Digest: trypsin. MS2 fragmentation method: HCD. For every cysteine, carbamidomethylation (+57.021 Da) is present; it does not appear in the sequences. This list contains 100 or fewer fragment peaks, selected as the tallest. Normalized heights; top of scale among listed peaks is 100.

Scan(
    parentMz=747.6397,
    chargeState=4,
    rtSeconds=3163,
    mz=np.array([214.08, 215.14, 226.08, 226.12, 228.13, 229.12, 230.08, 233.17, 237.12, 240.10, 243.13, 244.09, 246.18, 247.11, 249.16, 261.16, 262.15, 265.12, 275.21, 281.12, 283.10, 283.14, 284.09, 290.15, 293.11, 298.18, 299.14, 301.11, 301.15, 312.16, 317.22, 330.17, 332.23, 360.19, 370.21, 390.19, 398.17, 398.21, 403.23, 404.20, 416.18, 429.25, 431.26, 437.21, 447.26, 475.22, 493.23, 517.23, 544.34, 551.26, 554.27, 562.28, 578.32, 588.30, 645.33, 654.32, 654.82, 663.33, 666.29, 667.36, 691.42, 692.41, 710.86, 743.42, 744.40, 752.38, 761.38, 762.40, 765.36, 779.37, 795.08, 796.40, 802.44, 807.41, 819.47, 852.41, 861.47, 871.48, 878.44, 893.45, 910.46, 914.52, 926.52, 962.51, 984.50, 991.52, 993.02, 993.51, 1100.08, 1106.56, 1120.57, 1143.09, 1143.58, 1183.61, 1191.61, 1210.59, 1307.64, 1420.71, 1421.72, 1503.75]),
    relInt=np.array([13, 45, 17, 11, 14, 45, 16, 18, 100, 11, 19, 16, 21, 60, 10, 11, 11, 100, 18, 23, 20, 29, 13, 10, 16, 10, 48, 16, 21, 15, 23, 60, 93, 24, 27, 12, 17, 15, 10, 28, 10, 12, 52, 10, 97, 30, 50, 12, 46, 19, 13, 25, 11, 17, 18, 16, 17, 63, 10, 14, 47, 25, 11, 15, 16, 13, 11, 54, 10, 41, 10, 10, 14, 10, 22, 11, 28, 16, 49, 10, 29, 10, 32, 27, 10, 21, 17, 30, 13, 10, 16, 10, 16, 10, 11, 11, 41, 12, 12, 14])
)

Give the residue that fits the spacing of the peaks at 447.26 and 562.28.
The distance between the peaks is 115.02, which fits the residue mass of aspartate (D), 115.03.

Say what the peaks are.
- 275.21: y2
- 332.23: y3
- 447.26: y4
- 562.28: y5
- 663.33: y6
- 762.40: y7
- 861.47: y8
- 962.51: y9
- 871.48: y16++
- 993.02: y18++
- 1143.09: y21++
- 1191.61: y22++
- 265.12: b2
- 493.23: b4
- 429.25: y4-H2O
- 645.33: y6-H2O
- 984.50: y18-NH3++
- 247.11: b2-H2O
- 360.19: b3-H2O
- 475.22: b4-H2O
- 588.30: b5-H2O
- 237.12: a2
- 281.12: PSN-H2O internal
- 283.14: PGQ internal
- 298.18: LPS internal
- 299.14: PSN internal
- 301.11: GQD internal
- 301.15: SNV internal
- 312.16: TID-H2O internal
- 330.17: TID internal
- 398.17: PGQD internal
- 416.18: DN[Deamidated]GK internal

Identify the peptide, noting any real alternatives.
YTIDLPSNVNEIRPGQDITVVTDN[Deamidated]GKK, firm

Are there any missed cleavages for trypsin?
Missed cleavage count: 1; located after K26.